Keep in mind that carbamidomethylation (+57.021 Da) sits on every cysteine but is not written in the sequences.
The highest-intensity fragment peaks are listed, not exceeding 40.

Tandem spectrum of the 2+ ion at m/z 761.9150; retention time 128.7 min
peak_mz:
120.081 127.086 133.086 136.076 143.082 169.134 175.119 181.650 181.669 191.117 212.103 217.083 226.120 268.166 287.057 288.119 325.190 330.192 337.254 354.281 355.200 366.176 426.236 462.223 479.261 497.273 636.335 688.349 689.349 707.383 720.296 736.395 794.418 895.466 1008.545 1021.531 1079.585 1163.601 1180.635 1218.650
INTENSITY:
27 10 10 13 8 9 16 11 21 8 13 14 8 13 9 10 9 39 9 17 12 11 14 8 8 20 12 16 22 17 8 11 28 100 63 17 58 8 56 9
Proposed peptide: AASLTAITSANYIAR, secure, 99%
Mods: none
Elemental formula: C66H111N19O22
Monoisotopic mass: 1521.8151 Da
Precursor error: +0.2 ppm
Share of listed intensity explained: 55%
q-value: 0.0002
Neutral mass: 1521.815 Da
Order not shown by the fragments: S3-L4, A10-A14
Ion assignments:
* 136.076 = imm Y
* 143.082 = b2
* 175.119 = y1
* 212.103 = b3-18
* 325.190 = b4-18
* 426.236 = b5-18
* 497.273 = b6-18
* 707.383 = y6
* 794.418 = y7
* 895.466 = y8
* 1008.545 = y9
* 1079.585 = y10
* 1163.601 = y11-17
* 1180.635 = y11

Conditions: Biological source: Mycobacterium tuberculosis H37Rv. Protease for the digest: trypsin. For these measurements the instrument was Orbitrap Eclipse.